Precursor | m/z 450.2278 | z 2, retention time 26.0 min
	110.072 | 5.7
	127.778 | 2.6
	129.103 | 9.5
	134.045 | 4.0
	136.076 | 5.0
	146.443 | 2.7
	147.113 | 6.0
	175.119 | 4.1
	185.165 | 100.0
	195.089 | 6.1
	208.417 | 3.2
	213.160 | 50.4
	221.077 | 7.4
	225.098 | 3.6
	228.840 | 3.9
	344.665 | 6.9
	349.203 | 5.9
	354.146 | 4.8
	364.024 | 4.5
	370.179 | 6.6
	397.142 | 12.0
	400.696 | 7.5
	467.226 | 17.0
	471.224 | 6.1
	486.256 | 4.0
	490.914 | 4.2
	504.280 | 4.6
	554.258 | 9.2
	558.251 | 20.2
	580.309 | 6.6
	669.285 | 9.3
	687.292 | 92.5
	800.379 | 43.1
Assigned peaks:
110.072: immonium H
134.045: y1
185.165: a2
213.160: b2
221.077: y2
225.098: internal SH
400.696: y7 2+
467.226: internal LQ[+0.9840]SH
471.224: y4
558.251: y5
669.285: y6-H2O
687.292: y6
800.379: y7
Best match: VLQ[+0.9840]SHISD (99%)
Mods: deamidation on Q3; Theoretical neutral mass: 898.4396 Da; Mass error: +1.6 ppm; Share of listed intensity explained: 77%; Stretches of unproven order: H5-I6

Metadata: Sample organism: Homo sapiens. Fragmentation method: HCD.